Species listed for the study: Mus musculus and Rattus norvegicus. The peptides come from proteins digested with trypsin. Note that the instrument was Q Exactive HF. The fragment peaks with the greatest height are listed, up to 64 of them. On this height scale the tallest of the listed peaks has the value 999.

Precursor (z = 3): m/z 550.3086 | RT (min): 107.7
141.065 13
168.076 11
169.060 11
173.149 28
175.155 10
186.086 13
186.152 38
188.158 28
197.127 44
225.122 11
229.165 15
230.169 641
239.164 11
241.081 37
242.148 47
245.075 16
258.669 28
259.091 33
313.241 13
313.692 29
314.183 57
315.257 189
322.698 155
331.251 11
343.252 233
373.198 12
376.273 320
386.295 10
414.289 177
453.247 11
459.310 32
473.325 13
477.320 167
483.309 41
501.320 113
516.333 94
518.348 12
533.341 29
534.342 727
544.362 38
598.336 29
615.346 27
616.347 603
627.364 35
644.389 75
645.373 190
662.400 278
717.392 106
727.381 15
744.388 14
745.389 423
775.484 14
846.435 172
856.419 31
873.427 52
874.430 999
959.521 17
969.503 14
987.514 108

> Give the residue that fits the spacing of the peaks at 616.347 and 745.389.
Gap: 129.042 | Match: glutamate (E) | Residue mass: 129.043

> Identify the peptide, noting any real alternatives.
(tmt)-IASDEEIQGTK(tmt) (almost certain, 99%)

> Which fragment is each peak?
186.09 (internal QG); 230.17 (intact tag); 239.16 (y2(2+)); 241.08 (internal EE-18); 242.15 (internal IQ); 245.08 (internal DE); 258.67 (y3-18(2+)); 259.09 (internal EE); 315.26 (a1); 322.70 (y4-18(2+)); 343.25 (b1); 376.27 (y1); 386.30 (a2); 414.29 (b2); 459.31 (y2-18); 473.33 (a3); 477.32 (y2); 483.31 (b3-18); 501.32 (b3); 516.33 (y3-18); 534.34 (y3); 598.34 (b4-18); 616.35 (b4); 644.39 (y4-18); 645.37 (y4-17); 662.40 (y4); 717.39 (a5); 727.38 (b5-18); 745.39 (b5); 775.48 (y5); 846.44 (a6); 856.42 (b6-18); 874.43 (b6); 959.52 (a7); 969.50 (b7-18); 987.51 (b7)